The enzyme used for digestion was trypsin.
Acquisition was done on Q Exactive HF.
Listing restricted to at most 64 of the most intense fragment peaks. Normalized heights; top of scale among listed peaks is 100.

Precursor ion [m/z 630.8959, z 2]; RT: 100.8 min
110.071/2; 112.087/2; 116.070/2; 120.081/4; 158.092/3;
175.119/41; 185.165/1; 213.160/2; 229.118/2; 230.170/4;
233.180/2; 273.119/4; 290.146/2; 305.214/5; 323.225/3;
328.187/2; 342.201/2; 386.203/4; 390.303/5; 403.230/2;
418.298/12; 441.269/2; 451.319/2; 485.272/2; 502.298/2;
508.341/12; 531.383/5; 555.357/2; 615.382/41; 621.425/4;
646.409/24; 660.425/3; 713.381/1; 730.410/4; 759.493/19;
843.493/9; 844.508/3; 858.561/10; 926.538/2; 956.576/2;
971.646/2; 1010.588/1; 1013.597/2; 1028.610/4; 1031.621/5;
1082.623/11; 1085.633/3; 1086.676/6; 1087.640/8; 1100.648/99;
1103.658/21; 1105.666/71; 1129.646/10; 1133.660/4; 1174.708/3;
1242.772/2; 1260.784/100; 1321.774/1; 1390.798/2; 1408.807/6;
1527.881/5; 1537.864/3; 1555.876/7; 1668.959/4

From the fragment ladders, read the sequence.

Precursor (2+) at m/z 630.8959: neutral mass 1259.777 Da.

The y-ion series, read from the C-terminus, with a start of 19.018 (water plus a proton):
y1 175.119: +156.101 = R
y2 290.146: +115.027 = D
y3 403.230: +113.084 = L/I
y4 502.298: +99.068 = V
y5 615.382: +113.084 = L/I
y6 730.410: +115.028 = D
y7 843.493: +113.083 = L/I
Gap between the last y ion and the whole peptide (MH+): 417.29 = L/I with the terminal +304.21

b ladder, starting at 1.007 for a proton, read from the N-terminus:
b1 418.298: +417.291 = L/I with the terminal +304.21
b2 531.383: +113.085 = L/I
b3 646.409: +115.026 = D
b4 759.493: +113.084 = L/I
b5 858.561: +99.068 = V
b6 971.646: +113.085 = L/I
b7 1086.676: +115.030 = D
Delta (MH+ - H2O - last b): 156.10 = R

matched_peptide = (+304.21)-IIDLVLDR; calculated_mass = 1259.777 Da. Telling L from I takes more than these masses.

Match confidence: almost certain, 99%
What each peak is:
mz,ion
175.119,y1+
290.146,y2+
403.230,y3+
502.298,y4+
615.382,y5+
730.410,y6+
843.493,y7+
418.298,b1+
531.383,b2+
646.409,b3+
759.493,b4+
858.561,b5+
971.646,b6+
1086.676,b7+
158.092,y1-NH3+
273.119,y2-NH3+
386.203,y3-NH3+
485.272,y4-NH3+
713.381,y6-NH3+
390.303,a1+
1260.784,parent+
328.187,DLV internal
342.201,IDL internal
441.269,IDLV internal
112.087,immonium R-NH3
305.214,intact tag